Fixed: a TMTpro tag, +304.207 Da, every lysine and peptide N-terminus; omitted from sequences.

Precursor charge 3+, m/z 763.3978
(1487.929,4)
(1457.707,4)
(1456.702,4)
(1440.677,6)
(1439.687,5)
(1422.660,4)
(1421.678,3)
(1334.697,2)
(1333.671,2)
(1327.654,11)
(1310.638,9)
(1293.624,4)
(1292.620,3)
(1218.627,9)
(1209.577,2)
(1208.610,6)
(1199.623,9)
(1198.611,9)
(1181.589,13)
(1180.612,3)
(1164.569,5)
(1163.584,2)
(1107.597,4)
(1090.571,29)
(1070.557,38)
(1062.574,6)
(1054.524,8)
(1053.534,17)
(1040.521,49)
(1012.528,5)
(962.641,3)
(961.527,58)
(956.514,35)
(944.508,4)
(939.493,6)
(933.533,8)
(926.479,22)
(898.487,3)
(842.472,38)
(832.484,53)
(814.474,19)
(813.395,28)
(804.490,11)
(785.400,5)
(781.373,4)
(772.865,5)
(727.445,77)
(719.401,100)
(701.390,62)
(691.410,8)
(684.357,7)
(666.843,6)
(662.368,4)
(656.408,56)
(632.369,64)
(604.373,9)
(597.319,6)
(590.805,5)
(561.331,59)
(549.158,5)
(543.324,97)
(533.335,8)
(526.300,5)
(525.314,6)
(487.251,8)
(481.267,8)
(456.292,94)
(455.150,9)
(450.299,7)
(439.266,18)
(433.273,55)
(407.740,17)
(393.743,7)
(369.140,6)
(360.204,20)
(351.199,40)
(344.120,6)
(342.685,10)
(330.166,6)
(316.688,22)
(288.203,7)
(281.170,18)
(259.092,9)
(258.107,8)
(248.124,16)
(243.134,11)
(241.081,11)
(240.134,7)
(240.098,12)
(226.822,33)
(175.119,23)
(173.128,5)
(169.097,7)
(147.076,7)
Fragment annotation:
ion	m/z
y1 +R	175.119
y2 +I	288.203
y4 +PA	456.292
y5 +S	543.324
y6 +L	656.408
y7 +A	727.445
y8 +D	842.472
y9 +N	956.514
y10 +N	1070.557
y11 +Q	1198.611
y12 +E	1327.654
y13 +E	1456.702
y14^2 +L	785.400
b1 +Q	433.273
b2 +Q	561.331
b3 +A	632.369
b4 +S	719.401
b5 +L	832.484
b6 +E	961.527
b7 +E	1090.571
b8 +Q	1218.627
y4-NH3	439.266
y5-H2O	525.314
y5-NH3	526.300
y9-NH3	939.493
y10-NH3	1053.534
y11-H2O	1180.612
y11-NH3	1181.589
y11-H2O^2	590.805
y12-NH3	1310.638
y13-NH3	1439.687
b4-H2O	701.390
b5-H2O	814.474
b6-NH3	944.508
a2	533.335
a3	604.373
a4	691.410
a5	804.490
a6	933.533
a7	1062.574
internal-PA	169.097
internal-EQ-H2O	240.098
internal-EE-H2O	241.081
internal-LE	243.134
internal-EQ	258.107
internal-EE	259.092
internal-SLE	330.166
internal-NND	344.120
y11 13C	1199.623
y13 13C	1457.707
First choice: QQASLEEQNNDALSPAIR (99%)
Share of listed intensity explained: 74%
Order taken from the database: P15-A16

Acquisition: The enzyme used for digestion was trypsin. These spectra were measured on Orbitrap Fusion Lumos.